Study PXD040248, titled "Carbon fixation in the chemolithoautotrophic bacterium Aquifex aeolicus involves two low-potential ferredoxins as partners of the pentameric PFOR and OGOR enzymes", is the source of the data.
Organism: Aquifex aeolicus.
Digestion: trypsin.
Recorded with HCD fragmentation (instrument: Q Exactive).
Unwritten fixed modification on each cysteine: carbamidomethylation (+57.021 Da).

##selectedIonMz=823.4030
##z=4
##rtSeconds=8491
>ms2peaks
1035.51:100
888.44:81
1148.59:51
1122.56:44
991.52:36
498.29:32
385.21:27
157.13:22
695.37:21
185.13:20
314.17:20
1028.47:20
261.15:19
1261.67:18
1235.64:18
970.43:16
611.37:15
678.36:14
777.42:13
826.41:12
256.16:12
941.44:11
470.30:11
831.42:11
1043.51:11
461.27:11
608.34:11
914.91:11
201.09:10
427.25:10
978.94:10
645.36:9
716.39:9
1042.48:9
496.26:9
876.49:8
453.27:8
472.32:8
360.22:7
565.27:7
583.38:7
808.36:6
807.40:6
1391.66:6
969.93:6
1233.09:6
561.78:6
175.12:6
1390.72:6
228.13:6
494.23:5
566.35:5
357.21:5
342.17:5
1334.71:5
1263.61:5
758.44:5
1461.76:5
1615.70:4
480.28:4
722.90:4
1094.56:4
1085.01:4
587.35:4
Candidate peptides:
1. ALGDAHIVVDMIVQNVSHEGYTDMSFTVNK	confident
Molecular formula: C143H224N38O47S2 | Theoretical neutral mass: 3289.5747 Da | Error: +2.5 ppm | Cleavages seen: 19 of 29 | Protein: Aspartokinase (lysC, O67221) | Taxon: Aquifex aeolicus | Observed mass: 3289.583 Da
Peak identities:
* 157.13 = a2
* 185.13 = b2
* 228.13 = internal-VQ
* 261.15 = y2
* 314.17 = internal-VVD
* 342.17 = internal-VQN
* 360.22 = y3
* 427.25 = internal-IVVD
* 461.27 = y4
* 496.26 = b10++
* 561.78 = b11++
* 565.27 = b6
* 608.34 = y5
* 678.36 = b7
* 695.37 = y6
* 777.42 = b8
* 808.36 = y14++
* 826.41 = y7
* 876.49 = b9
* 914.91 = y16++
* 941.44 = y8
* 969.93 = y17-H2O++
* 970.43 = y17-NH3++
* 978.94 = y17++
* 991.52 = b10
* 1028.47 = y18++
* 1042.48 = y9
* 1085.01 = y19++
* 1094.56 = a11
* 1122.56 = b11
* 1233.09 = b23++
* 1235.64 = b12
* 1334.71 = b13
* 1615.70 = y14